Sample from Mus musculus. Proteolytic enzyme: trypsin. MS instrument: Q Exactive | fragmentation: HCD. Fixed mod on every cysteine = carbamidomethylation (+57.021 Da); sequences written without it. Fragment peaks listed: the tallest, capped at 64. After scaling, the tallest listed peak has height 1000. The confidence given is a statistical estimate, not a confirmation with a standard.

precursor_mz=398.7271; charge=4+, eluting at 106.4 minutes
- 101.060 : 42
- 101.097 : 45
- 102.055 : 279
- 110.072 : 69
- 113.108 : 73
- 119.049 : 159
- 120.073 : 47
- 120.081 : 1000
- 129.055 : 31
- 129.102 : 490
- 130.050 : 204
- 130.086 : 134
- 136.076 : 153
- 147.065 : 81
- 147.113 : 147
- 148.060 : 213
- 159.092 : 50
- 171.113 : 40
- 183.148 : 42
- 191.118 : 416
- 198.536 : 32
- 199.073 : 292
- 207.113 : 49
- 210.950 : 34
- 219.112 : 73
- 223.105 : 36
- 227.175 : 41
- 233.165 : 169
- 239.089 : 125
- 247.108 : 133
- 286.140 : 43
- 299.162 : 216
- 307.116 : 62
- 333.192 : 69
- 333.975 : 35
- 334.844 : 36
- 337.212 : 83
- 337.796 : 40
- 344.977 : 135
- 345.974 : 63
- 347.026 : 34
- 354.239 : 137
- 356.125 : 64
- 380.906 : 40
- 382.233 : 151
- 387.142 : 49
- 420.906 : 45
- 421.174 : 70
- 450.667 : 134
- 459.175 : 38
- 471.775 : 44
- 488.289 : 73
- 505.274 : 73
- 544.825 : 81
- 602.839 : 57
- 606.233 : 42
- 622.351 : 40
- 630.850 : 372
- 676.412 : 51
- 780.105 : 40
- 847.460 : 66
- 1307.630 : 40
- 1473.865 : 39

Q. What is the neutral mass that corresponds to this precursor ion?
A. In daltons, 1590.879, from (m/z − 1.00728) × 4.

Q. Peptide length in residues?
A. Length: 14 residues.

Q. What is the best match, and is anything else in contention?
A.
  AFIGDIKDKVTAWK, probability 99%

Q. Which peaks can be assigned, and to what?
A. 120.081 is immonium F, 129.102 is y1-H2O, 191.118 is a2, 630.850 is y11++, 147.113 is y1, 130.086 is y1-NH3, 544.825 is y9++, 488.289 is y8++, 219.112 is b2, 505.274 is y4, 333.192 is y2, 847.460 is y7, 159.092 is immonium W, 420.906 is y11+++, 286.140 is int. IGD

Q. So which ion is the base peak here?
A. The m/z 120.081 peak is immonium F, meaning the immonium ion of phenylalanine.

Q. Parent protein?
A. Inter-alpha-trypsin inhibitor heavy chain H1 (Itih1, Q61702), residues 105 to 118.

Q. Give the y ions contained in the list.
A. y1, y2, y4, y7, y8, y9 and y11.

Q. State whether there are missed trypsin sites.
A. 2 skipped, after K7 and K9.